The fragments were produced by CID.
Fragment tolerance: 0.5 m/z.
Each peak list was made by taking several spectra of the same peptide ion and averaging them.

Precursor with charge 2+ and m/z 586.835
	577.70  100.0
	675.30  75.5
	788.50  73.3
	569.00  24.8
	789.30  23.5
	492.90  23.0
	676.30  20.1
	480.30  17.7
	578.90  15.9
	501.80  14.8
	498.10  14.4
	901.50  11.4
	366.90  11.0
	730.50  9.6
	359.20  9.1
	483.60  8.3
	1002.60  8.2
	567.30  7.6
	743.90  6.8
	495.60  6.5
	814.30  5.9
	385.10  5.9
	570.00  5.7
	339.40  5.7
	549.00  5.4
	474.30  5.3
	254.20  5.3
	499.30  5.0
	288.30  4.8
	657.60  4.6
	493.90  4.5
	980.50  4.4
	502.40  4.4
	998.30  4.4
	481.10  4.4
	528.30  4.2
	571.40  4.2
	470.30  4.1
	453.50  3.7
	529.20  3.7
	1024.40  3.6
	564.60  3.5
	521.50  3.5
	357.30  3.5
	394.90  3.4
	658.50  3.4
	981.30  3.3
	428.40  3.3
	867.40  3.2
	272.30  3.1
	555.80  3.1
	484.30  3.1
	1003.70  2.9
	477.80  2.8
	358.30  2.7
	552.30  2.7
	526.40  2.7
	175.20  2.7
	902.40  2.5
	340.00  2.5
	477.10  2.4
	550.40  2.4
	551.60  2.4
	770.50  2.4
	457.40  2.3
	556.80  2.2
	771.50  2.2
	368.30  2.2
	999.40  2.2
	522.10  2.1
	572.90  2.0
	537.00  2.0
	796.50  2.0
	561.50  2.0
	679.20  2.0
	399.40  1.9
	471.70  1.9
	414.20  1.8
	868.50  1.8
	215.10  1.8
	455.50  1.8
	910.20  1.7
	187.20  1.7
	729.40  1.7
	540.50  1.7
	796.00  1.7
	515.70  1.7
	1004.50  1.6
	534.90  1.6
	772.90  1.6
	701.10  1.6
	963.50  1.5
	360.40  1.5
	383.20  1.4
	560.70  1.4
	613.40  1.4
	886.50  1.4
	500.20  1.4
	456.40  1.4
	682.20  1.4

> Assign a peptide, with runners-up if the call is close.
VATILSNDALR (firm, 99%)

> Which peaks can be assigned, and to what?
577.70 = prec-H2O++, 675.30 = y_6, 788.50 = y_7, 492.90 = y_9-H2O++, 676.30 = y_6 iso1, 480.30 = b_5-H2O, 501.80 = y_9++, 498.10 = b_5, 901.50 = y_8, 359.20 = y_3, 1002.60 = y_9, 567.30 = b_6-H2O, 814.30 = b_8, 385.10 = b_4, 474.30 = y_4, 254.20 = b_3-H2O, 499.30 = b_5 iso1, 288.30 = y_2, 980.50 = b_10-H2O, 481.10 = b_5-H2O iso1, 357.30 = a_4, 867.40 = b_9-H2O, 1003.70 = y_9 iso1, 175.20 = y_1, 902.40 = y_8 iso1, 796.50 = b_8-H2O, 360.40 = y_3 iso1